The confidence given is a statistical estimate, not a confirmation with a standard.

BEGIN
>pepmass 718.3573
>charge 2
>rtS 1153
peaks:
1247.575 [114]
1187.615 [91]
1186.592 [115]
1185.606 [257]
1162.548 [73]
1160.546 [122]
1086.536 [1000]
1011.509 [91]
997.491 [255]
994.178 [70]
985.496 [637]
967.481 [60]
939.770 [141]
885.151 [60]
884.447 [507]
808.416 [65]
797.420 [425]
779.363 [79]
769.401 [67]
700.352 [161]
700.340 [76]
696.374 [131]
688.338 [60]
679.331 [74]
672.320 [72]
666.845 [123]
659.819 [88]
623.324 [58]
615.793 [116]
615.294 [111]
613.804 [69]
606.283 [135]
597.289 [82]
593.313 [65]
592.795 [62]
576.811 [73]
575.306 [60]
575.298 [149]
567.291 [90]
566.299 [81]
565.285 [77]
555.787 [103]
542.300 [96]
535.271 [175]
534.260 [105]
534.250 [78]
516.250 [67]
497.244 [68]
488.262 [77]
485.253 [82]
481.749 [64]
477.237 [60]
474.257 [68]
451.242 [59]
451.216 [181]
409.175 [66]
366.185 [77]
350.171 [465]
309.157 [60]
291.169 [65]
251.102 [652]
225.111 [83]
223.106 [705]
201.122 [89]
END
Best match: SYVTTSTRTYSLG (firm)
Precursor error: +0.7 ppm; Share of listed intensity explained: 65%; Cleavages seen: 9 of 12; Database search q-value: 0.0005; Measured neutral mass: 1434.700 Da; Order not fixed by the main ion series: S1-Y2, R8-T9, L12-G13
Peak annotations:
y10 1086.536
a2 223.106
b2 251.102
y9 985.496
y8 884.447
b3 350.171
y7 797.420
y11 1185.606
b9 997.491
b4 451.216
y10-17^2 535.271
y6 696.374
b10 1160.546
b11-17^2 615.793
b11 1247.575
b11-18^2 615.294
b5-18 534.260
internal VT 201.122
y6-17 679.331
b12-17^2 672.320
y11^2 593.313
y9-18 967.481

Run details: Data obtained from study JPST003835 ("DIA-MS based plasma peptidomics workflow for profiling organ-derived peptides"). The origin of the sample is Mus musculus. Recorded for this sample: material: plasma; extract: endogenous peptide extract. The analysis was done without digesting the sample with a protease. Mass spectrometer used: timsTOF HT.